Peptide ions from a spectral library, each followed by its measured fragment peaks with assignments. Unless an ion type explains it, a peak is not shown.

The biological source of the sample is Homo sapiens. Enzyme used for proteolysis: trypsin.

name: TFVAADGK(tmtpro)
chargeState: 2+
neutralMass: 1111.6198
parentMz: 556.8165
115.086	23 = int(AA-CO)
120.080	91 = imm. F
143.081	26 = int(AA)
143.118	48 = int(VA-CO)
171.112	87 = int(VA)
219.148	43 = int(FV-CO)
221.128	999 = a2
242.149	20 = int(VAA)
247.143	37 = int(FV)
249.123	622 = b2
305.214	51 = intact tag
330.180	16 = b3-H2O
348.191	116 = b3
419.228	17 = b4
451.319	109 = y1
508.340	435 = y2
605.356	34 = y3-H2O
623.367	338 = y3
676.393	19 = y4-H2O
694.404	281 = y4
747.432	19 = y5-H2O
765.441	261 = y5
864.509	52 = y6
Conf.: 99%